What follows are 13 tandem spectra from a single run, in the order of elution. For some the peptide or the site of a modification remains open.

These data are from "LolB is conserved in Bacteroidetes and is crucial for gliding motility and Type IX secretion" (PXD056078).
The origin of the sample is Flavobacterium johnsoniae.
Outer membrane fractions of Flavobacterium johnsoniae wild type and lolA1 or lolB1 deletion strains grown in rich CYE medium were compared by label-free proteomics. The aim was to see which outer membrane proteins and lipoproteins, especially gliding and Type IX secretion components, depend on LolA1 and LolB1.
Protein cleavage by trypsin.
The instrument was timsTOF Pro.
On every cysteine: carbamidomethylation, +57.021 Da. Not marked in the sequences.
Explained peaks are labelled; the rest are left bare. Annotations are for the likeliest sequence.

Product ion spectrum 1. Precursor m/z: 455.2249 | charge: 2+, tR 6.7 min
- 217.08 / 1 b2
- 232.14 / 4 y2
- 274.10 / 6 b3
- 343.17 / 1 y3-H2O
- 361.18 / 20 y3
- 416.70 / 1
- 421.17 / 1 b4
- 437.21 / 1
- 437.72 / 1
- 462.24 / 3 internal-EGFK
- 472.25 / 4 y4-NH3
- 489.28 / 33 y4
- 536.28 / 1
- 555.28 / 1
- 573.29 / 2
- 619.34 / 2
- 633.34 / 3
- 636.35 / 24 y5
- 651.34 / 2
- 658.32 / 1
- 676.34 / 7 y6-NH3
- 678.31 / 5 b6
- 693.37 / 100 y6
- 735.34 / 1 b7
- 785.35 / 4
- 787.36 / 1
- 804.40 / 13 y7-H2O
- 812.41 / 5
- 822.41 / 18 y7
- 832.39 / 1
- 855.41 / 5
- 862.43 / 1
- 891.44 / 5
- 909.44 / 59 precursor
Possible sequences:
  SEGFKEGR - near certain
PTMs: none; Calculated mass: 908.4352 Da; Precursor error: +0.1 ppm; Share of listed intensity explained: 89%; Backbone bonds with an ion: 7 of 7; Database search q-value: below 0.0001; Protein match: Small ribosomal subunit protein uS3 (rpsC, A5FMZ4)

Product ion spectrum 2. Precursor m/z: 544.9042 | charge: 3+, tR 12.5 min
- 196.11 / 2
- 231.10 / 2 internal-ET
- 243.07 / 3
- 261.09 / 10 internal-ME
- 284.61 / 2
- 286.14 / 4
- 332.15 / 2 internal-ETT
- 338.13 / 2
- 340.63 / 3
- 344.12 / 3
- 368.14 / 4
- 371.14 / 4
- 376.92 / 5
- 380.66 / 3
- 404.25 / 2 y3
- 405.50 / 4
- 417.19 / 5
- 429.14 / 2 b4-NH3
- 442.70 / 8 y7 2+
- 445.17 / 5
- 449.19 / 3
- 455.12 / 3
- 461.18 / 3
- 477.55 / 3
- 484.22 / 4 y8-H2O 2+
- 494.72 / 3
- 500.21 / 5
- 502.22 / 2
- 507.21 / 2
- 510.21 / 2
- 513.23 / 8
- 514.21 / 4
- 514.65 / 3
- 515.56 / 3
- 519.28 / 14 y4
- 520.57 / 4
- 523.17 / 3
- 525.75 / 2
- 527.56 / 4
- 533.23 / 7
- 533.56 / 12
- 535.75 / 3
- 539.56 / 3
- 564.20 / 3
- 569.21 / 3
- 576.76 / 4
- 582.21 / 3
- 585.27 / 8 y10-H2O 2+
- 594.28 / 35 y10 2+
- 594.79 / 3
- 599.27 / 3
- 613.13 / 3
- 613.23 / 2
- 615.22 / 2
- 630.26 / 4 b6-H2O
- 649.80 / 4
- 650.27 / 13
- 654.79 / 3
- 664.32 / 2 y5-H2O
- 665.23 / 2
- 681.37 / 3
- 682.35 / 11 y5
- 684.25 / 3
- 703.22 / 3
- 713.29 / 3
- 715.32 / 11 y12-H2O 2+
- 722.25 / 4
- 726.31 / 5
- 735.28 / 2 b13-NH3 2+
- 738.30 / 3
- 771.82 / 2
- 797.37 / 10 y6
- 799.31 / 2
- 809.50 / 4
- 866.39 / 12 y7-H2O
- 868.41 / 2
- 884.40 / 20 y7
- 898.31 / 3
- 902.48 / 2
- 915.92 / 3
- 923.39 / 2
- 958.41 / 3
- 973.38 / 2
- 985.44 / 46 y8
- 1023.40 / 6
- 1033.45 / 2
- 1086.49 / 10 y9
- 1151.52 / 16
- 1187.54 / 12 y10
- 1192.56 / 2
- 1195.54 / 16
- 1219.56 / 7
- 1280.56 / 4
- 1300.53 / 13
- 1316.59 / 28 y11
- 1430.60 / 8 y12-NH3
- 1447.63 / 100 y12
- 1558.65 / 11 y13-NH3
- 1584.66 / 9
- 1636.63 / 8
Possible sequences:
  GQMETTTSDYDKEK - near certain
PTMs: none; Calculated mass: 1631.6985 Da; Precursor error: -4.7 ppm; Share of listed intensity explained: 55%; Backbone bonds with an ion: 10 of 13; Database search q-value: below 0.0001; Protein match: Chaperonin GroEL (groEL, A5FIV1)

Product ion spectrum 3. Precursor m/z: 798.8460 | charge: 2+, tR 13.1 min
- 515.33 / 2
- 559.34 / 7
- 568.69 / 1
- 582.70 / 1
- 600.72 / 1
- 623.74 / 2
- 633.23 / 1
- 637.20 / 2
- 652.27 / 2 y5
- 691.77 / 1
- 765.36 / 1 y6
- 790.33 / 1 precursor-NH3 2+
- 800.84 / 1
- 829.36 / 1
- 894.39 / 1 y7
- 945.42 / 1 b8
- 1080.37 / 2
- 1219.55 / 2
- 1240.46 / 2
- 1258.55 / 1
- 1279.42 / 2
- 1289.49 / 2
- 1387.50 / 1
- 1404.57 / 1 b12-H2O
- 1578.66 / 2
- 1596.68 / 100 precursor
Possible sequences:
  DKSNEEELCSETR - very likely
PTMs: only the fixed ones; Calculated mass: 1595.6733 Da; Precursor error: +2.6 ppm; Share of listed intensity explained: 75%; Backbone bonds with an ion: 3 of 12; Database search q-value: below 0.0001; Protein match: Nucleotide-diphospho-sugar transferase (SAMN05444388_105259, A0A1M5P715)

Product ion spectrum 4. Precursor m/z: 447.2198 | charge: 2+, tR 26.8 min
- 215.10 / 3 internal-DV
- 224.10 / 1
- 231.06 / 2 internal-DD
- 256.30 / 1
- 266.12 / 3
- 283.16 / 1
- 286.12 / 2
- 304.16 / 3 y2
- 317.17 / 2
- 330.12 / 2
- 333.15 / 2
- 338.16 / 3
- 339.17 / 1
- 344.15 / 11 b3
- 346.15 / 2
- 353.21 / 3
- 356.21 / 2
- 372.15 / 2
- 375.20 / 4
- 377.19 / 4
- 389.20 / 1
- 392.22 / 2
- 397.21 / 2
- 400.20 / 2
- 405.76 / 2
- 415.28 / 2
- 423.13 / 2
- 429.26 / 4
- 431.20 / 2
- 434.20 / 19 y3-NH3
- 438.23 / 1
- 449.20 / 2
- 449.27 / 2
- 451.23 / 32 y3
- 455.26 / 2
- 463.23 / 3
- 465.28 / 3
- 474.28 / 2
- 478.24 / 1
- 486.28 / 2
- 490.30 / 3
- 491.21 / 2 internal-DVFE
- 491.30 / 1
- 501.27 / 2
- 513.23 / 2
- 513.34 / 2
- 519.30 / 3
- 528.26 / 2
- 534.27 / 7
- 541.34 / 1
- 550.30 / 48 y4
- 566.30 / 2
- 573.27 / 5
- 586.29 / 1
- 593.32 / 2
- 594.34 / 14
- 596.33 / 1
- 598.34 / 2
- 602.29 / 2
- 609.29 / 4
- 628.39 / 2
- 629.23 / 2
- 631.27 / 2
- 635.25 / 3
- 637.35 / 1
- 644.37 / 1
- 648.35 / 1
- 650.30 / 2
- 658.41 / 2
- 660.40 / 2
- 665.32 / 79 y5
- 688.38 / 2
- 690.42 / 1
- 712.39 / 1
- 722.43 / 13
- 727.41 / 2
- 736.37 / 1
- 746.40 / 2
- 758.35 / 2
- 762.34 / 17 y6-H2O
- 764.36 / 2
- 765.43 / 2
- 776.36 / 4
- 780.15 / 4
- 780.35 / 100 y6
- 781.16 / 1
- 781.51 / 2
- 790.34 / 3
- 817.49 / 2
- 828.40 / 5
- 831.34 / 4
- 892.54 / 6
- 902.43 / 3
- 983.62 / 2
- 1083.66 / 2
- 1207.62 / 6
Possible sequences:
  LDDVFER - near certain
PTMs: none; Calculated mass: 892.4290 Da; Precursor error: -4.5 ppm; Share of listed intensity explained: 59%; Backbone bonds with an ion: 5 of 6; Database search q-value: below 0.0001

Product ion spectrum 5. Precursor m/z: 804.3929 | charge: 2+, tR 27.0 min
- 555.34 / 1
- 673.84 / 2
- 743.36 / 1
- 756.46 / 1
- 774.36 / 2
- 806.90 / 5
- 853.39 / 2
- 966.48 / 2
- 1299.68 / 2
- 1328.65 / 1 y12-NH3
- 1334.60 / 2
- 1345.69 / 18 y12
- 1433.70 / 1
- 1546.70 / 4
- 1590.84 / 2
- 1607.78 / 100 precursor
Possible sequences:
  FDPERANQFEGGIK - toss-up

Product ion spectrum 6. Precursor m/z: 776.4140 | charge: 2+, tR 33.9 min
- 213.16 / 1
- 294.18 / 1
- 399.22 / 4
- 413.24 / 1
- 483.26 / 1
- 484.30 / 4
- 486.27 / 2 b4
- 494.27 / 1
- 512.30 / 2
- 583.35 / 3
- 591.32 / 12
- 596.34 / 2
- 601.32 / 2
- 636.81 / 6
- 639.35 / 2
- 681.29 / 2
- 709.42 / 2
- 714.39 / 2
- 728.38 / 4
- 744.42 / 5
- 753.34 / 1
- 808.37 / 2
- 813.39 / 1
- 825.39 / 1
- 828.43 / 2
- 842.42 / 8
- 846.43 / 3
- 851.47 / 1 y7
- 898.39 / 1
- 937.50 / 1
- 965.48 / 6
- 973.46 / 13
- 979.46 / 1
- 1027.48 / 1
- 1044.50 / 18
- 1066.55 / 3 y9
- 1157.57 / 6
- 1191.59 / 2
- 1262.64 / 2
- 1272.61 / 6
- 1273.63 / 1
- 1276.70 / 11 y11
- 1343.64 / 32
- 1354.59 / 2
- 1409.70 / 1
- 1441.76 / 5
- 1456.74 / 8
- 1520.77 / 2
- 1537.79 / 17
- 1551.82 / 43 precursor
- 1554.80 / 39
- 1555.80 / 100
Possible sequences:
  M[Oxidation]KPINTFSSELLR - very likely
PTMs: oxidation on M1; Calculated mass: 1550.8127 Da; Precursor error: +0.5 ppm; Share of listed intensity explained: 15%; Backbone bonds with an ion: 3 of 12; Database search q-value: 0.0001; Protein match: Cytochrome c-type biogenesis protein CcsB (SAMN05444388_11031, A0A1M5SLW5)

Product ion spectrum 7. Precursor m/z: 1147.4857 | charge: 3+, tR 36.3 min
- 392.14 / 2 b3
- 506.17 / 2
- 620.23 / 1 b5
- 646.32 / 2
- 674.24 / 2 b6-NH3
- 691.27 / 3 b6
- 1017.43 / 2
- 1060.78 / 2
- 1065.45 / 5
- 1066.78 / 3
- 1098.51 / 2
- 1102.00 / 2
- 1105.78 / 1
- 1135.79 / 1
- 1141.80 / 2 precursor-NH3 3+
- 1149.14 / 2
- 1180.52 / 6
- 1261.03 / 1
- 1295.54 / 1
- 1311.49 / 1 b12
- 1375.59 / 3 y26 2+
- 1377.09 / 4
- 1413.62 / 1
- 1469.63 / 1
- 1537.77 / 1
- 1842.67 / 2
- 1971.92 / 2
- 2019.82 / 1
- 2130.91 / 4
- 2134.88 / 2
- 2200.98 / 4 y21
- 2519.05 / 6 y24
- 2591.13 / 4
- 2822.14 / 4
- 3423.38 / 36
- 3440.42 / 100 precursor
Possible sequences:
  DEFNNACACSAACSSGAMVFGDVNDKESEVAK - toss-up

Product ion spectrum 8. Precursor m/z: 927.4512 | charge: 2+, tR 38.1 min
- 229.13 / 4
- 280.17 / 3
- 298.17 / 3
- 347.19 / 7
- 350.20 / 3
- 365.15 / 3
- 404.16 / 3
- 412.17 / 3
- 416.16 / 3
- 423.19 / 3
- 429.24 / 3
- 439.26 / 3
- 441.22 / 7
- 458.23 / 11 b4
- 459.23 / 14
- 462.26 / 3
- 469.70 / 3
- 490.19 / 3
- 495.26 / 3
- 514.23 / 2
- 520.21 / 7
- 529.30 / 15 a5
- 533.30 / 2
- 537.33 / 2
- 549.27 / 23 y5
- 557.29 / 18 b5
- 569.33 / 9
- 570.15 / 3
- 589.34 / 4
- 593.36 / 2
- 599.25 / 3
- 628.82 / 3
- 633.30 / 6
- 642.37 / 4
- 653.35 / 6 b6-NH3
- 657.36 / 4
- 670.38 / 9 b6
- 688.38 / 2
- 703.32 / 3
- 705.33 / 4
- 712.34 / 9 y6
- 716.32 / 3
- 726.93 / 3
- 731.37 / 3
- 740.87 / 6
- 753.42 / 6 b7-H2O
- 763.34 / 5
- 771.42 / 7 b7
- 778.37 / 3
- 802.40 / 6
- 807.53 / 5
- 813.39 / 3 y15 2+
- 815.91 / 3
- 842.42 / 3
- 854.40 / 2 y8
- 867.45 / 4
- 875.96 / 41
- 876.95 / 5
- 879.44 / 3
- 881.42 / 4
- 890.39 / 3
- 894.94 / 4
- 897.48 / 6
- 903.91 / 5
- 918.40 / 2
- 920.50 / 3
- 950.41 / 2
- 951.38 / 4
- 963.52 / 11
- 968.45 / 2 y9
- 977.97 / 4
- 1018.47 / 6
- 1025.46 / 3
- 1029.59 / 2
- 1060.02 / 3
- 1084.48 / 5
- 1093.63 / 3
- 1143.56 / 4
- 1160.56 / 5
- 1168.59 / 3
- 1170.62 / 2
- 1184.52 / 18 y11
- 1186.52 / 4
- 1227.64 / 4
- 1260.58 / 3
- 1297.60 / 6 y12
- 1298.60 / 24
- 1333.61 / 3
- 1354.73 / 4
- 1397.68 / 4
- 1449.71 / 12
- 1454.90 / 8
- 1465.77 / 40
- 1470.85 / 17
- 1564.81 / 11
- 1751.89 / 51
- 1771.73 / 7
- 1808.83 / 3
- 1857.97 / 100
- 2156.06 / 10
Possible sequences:
  DLTQVLTDNAAYSNNSK - near certain
PTMs: none; Calculated mass: 1852.8803 Da; Precursor error: +4.1 ppm; Share of listed intensity explained: 18%; Backbone bonds with an ion: 9 of 16; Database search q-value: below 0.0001; Protein match: Candidate dextranase Glycoside hydrolase family 66 (Fjoh_4431, A5FBI2)

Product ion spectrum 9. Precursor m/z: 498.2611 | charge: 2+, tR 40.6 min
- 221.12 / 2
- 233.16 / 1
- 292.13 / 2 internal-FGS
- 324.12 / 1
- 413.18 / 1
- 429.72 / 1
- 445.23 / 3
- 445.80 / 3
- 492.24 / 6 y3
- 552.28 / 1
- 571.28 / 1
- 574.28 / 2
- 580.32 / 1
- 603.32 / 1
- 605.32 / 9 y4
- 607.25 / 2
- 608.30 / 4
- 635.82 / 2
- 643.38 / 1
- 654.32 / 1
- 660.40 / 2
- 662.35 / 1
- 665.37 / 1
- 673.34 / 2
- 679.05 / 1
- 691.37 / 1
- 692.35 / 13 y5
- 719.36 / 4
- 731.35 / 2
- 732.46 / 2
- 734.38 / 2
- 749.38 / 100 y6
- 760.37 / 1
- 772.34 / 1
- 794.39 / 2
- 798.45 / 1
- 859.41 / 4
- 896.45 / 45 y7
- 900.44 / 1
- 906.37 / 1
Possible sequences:
  VFGSIWMR - near certain
PTMs: none; Calculated mass: 994.5059 Da; Precursor error: +1.8 ppm; Share of listed intensity explained: 74%; Backbone bonds with an ion: 5 of 7; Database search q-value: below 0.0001; Protein match: DUF1761 domain-containing protein (SAMN05444388_10132, A0A1M5FNX7)

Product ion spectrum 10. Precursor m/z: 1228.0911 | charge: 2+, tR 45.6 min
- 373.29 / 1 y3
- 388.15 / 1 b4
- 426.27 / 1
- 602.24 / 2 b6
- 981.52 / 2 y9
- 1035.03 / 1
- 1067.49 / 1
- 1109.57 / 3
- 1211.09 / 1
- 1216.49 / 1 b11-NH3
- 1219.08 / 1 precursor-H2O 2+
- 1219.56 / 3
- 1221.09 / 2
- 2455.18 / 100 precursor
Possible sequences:
  NGTDVDQNNFQIQSGSFETLIK - toss-up

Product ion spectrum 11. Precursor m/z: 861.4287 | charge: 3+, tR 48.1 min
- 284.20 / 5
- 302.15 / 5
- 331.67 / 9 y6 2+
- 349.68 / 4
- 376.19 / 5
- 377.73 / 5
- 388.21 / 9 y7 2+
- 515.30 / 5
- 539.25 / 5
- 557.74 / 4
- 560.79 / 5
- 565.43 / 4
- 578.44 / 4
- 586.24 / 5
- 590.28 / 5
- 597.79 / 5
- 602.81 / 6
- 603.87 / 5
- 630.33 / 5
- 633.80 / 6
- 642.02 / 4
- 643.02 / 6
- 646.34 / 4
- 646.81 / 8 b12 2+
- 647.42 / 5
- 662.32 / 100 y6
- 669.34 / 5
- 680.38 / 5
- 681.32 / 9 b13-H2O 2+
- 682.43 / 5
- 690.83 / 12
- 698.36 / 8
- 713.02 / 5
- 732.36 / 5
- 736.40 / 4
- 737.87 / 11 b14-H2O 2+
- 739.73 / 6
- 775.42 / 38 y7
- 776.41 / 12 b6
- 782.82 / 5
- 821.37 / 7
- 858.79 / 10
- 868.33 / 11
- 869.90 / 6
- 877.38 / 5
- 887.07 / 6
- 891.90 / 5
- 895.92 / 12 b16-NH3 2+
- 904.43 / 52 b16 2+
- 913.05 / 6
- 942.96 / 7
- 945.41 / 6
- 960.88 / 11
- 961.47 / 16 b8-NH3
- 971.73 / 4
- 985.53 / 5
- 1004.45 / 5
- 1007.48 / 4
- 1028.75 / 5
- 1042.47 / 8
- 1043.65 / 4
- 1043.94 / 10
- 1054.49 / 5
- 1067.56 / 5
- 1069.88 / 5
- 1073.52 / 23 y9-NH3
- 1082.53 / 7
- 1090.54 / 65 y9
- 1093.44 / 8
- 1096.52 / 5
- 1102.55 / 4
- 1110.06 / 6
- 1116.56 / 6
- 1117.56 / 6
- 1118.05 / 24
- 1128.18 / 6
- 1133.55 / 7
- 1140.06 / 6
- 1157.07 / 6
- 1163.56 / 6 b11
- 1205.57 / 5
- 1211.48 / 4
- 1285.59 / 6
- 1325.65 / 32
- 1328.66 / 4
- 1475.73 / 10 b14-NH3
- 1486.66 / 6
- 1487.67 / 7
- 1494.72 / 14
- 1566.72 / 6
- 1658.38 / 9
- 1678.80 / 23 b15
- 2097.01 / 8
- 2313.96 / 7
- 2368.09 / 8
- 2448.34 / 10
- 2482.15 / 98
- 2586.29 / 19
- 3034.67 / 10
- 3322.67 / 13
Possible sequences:
  KYNQEITTAGGESLWELPFADGR - very likely
PTMs: none; Calculated mass: 2581.2449 Da; Precursor error: +7.5 ppm; Share of listed intensity explained: 38%; Backbone bonds with an ion: 7 of 22; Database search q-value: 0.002; Protein match: Starch-binding associating with outer membrane (SAMN05444388_103165, A0A1M5KPU8)

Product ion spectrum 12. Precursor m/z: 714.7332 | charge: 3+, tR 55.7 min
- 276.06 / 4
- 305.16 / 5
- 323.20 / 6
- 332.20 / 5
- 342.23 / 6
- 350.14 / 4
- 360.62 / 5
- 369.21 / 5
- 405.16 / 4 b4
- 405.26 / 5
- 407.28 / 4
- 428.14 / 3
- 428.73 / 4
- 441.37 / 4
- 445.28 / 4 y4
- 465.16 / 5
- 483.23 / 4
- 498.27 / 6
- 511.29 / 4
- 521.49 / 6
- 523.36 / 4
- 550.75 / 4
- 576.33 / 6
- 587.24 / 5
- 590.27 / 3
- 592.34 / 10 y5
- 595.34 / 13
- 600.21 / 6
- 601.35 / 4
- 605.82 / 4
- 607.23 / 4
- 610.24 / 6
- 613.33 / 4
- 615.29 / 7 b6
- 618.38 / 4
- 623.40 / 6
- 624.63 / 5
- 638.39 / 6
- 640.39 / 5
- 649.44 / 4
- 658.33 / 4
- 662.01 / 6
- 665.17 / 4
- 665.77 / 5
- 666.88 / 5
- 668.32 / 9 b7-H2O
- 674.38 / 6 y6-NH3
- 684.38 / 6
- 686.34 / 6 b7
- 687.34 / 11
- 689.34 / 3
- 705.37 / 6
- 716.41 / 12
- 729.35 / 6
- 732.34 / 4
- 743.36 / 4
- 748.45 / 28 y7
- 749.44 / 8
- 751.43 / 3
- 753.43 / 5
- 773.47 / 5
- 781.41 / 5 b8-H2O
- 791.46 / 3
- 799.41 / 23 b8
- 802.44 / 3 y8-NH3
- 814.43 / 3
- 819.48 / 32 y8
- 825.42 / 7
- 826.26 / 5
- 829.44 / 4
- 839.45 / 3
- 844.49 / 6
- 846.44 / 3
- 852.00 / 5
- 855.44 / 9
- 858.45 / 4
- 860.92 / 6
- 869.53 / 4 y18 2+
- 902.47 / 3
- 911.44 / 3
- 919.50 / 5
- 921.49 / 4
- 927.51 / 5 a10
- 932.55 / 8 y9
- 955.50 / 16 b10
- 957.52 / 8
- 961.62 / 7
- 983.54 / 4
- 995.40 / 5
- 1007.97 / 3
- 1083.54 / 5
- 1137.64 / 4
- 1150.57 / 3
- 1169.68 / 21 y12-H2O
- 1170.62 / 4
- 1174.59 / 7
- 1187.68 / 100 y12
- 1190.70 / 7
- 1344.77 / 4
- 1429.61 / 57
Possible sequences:
  STESPLAIGVPGTIAGVFAVQK - very likely
PTMs: none; Calculated mass: 2141.1732 Da; Precursor error: +2.1 ppm; Share of listed intensity explained: 38%; Backbone bonds with an ion: 10 of 21; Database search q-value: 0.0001; Protein match: Glutathione hydrolase proenzyme (Fjoh_4506, A5FBB1)

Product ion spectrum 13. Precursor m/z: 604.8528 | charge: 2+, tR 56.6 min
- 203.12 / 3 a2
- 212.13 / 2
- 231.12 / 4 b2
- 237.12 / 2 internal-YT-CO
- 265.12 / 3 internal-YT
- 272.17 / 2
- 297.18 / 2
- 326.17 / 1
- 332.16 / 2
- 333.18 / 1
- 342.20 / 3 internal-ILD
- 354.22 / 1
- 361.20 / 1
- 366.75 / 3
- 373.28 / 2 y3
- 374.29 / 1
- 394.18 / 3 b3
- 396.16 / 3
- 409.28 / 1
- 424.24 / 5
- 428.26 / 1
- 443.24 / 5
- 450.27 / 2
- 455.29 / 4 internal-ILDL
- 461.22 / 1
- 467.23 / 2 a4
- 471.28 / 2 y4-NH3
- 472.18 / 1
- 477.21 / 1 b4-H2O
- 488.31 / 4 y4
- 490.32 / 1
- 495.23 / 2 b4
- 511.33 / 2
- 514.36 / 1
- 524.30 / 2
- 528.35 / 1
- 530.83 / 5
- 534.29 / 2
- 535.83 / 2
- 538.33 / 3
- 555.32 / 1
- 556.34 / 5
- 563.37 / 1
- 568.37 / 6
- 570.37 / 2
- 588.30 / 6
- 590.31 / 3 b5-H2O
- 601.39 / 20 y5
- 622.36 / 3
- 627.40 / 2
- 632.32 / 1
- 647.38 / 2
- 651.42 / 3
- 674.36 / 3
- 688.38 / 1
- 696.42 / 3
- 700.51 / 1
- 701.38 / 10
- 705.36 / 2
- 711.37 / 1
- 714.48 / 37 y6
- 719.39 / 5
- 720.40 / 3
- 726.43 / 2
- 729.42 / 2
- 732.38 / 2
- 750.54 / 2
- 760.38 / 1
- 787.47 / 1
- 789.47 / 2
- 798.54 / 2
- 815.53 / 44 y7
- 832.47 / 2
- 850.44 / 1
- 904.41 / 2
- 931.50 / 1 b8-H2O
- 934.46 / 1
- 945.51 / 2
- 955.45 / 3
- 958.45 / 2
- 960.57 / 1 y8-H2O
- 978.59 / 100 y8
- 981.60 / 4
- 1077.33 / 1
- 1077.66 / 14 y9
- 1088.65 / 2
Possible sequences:
  MVYTILDLIK - near certain
PTMs: none; Calculated mass: 1207.6886 Da; Precursor error: +2.0 ppm; Share of listed intensity explained: 63%; Backbone bonds with an ion: 7 of 9; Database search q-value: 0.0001; Protein match: UvrABC system protein C (uvrC, A5FM03)